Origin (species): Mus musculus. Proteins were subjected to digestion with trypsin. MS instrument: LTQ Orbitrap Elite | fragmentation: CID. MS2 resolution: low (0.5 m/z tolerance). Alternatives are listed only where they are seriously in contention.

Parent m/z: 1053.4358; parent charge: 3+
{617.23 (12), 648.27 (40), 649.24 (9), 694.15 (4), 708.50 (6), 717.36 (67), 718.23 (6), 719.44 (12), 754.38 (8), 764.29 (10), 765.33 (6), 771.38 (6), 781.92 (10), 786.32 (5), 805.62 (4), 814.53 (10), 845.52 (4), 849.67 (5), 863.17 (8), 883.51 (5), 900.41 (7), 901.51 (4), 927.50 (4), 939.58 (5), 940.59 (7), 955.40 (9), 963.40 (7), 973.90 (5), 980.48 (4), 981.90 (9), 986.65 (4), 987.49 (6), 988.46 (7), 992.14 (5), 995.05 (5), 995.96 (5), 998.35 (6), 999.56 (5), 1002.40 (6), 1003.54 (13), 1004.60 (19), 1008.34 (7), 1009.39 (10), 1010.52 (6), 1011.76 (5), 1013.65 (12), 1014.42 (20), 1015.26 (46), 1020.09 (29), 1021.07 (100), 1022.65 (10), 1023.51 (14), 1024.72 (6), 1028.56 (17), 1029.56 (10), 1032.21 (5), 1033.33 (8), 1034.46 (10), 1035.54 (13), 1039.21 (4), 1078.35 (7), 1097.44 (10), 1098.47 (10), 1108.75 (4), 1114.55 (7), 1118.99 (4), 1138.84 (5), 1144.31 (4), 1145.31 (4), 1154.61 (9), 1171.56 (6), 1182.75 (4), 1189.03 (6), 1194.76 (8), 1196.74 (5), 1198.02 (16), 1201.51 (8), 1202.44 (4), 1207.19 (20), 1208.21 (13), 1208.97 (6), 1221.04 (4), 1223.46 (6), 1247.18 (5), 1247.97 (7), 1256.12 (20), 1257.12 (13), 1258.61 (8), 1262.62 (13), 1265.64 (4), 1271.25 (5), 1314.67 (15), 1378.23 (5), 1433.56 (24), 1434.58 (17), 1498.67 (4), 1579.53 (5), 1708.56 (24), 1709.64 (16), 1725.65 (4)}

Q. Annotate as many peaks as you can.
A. y5 (648.27), y6 (719.44), y8 (963.40), y9 (1078.35), y12 (1433.56), y12 2+ (717.36), y13 2+ (781.92), y17 2+ (1022.65), y20 2+ (1194.76), b6 (771.38), b7 (900.41), b8 (1015.26), b9 (1114.55), b14 (1725.65), b21 2+ (1256.12), b23 2+ (1378.23), y17-H3PO4 2+ (973.90), y22-H3PO4 2+ (1258.61), b6-NH3 (754.38), b9-NH3 (1097.44), b13-H3PO4 (1498.67), b14-H3PO4 2+ (814.53), b16-H3PO4 2+ (927.50), b17-H3PO4 2+ (992.14), b15-H3PO4 2+ or b14 2+ (863.17), prec-H3PO4 3+ (1021.07), y5 iso1 (649.24), b7 iso1 (901.51), y12 iso1 (1434.58)

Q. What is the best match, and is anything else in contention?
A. QREMLLEDVGS[+79.9663]EEEPEEDDEAPFQEK (0.99)

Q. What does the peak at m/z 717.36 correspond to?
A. That peak, m/z 717.36, is y12 2+: the last 12 residues (PEEDDEAPFQEK), charge 2+.

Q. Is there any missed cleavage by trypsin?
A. Cleavage was missed after R2, for a total of 1.